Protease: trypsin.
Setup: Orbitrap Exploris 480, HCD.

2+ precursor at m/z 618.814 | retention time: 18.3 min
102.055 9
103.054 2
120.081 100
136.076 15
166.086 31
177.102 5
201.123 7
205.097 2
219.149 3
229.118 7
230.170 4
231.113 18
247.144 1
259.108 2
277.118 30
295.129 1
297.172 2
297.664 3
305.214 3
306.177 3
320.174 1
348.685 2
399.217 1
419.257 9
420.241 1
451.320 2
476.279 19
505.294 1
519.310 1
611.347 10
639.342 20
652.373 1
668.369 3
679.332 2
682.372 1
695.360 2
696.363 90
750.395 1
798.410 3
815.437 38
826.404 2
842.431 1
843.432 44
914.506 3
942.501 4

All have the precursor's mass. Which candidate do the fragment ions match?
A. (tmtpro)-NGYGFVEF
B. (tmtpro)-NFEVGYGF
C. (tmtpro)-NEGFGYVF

Option A. Count of matched b and y ions: 8 for A, 3 for B and 2 for C.

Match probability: 0.99
Peak assignments: 102.06 (E immonium); 120.08 (F immonium); 136.08 (Y immonium); 166.09 (y1+); 177.10 (internal GF-CO); 201.12 (internal VE-CO); 205.10 (internal GF); 219.15 (internal FV-CO); 229.12 (internal VE); 247.14 (internal FV); 277.12 (y2-H2O+); 295.13 (y2+); 305.21 (cleaved tag); 419.26 (b1+); 476.28 (b2+); 611.35 (a3+); 639.34 (b3+); 668.37 (a4+); 679.33 (b4-NH3+); 696.36 (b4+); 815.44 (a5+); 826.40 (b5-NH3+); 843.43 (b5+); 914.51 (a6+); 942.50 (b6+)